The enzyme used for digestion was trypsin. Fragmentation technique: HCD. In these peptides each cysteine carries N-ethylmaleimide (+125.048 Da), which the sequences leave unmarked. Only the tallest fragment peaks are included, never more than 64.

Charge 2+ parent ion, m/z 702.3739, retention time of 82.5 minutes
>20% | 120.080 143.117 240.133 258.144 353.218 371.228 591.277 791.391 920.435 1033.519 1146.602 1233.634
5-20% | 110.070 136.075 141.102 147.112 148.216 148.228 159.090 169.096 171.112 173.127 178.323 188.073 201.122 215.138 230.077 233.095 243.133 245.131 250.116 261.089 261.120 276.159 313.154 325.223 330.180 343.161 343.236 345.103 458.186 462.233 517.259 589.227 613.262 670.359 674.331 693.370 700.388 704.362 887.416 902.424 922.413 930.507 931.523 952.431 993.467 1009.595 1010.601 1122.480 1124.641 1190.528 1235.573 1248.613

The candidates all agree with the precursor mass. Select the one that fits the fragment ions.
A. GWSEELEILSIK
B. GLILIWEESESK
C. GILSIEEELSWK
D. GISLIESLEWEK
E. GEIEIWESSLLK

Option: D; peptide: GISLIESLEWEK.

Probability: 99%
Labelled peaks:
| m/z | ion |
|---|---|
| 147.112 | y1+ +K |
| 276.159 | y2+ +E |
| 462.233 | y3+ +W |
| 591.277 | y4+ +E |
| 704.362 | y5+ +L |
| 791.391 | y6+ +S |
| 920.435 | y7+ +E |
| 1033.519 | y8+ +I |
| 517.259 | y8++ |
| 1146.602 | y9+ +L |
| 1233.634 | y10+ +S |
| 171.112 | b2+ +GI |
| 258.144 | b3+ +S |
| 371.228 | b4+ +L |
| 700.388 | b7+ +IES |
| 902.424 | y7-H2O+ |
| 240.133 | b3-H2O+ |
| 353.218 | b4-H2O+ |
| 143.117 | a2+ |
| 343.236 | a4+ |
| 693.370 | p-H2O++ |
| 173.127 | internal IS-CO |
| 201.122 | internal IS |
| 215.138 | internal IE-CO |
| 243.133 | internal IE |
| 159.090 | imm(W) |